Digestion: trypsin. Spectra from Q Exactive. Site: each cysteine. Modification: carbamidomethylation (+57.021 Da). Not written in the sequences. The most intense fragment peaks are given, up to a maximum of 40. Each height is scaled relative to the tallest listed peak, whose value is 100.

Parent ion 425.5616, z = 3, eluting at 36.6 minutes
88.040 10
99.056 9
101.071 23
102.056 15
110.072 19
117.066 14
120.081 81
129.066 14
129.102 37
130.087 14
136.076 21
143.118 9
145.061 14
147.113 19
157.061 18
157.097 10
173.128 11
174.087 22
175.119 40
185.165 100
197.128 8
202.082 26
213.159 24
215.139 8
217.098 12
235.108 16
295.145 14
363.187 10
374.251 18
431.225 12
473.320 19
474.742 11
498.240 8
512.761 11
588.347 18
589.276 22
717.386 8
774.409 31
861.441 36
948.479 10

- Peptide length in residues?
  12 residues in total.

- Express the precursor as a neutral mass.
  Computed: 1273.663 Da. Method: (m/z − 1.00728) × 3.

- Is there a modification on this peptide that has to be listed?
  None to report.

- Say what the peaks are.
  175.119: y1; 374.251: y3; 473.320: y4; 588.347: y5; 717.386: y6; 774.409: y7; 861.441: y8; 431.225: y8++; 948.479: y9; 474.742: y9++; 213.159: b2; 185.165: a2; 88.040: D immonium; 102.056: E immonium

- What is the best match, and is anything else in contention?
  LVNSSGEDVAKR, probability 99%

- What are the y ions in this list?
  y1, y3, y4, y5, y6, y7, y8 and y9.

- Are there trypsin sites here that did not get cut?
  1: after K11.